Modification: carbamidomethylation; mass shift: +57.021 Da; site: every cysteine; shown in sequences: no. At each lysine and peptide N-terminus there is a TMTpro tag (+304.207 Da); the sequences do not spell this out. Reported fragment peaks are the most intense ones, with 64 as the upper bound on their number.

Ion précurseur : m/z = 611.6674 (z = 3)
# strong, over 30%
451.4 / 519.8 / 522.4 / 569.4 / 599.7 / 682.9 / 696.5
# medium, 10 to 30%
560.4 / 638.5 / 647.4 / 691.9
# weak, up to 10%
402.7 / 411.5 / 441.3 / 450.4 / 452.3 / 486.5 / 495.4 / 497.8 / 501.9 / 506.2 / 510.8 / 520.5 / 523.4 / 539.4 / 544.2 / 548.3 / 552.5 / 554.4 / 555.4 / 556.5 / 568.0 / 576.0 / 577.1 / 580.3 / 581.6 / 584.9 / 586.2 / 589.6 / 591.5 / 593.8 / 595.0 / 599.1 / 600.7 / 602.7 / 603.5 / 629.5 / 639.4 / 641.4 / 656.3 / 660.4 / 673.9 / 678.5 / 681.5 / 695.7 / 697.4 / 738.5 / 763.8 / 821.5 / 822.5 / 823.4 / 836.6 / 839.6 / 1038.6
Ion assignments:
- 451.4: y1
- 452.3: y1 13C
- 495.4: b1
- 519.8: b6++
- 522.4: y2
- 523.4: y2 13C
- 560.4: b7-H2O++
- 569.4: b7++
- 647.4: b9-H2O++
- 682.9: b10-H2O++
- 691.9: b10++
- 696.5: y4
- 697.4: y4 13C
- 822.5: b4
- 823.4: b4 13C
- 1038.6: b6
Ranked matches: {"W(+3.99)PTETDVSSAK": 0.90}
Molecular formula: C68[13C]14H131N15[15N]4O27 | Calculated mass: 1831.9813 Da | Explained intensity: 64% | Bond coverage: 6 of 10 | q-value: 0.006 | Organism: Homo sapiens | Measured neutral mass: 1831.980 Da | Order not shown by the fragments: P2-E4, T5-D6

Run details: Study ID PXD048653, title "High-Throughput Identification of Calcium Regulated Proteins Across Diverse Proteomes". Species: Homo sapiens. The sample: strain: HEK293T; material: cell lysate, soluble fraction after heating; treatment: thermal gradient 42-62 °C (PISA); fraction: 3. Protein cleavage by trypsin. The spectra come from Orbitrap Eclipse, and fragmentation was by CID. Fragment masses are of low resolution, good to about 0.5 m/z.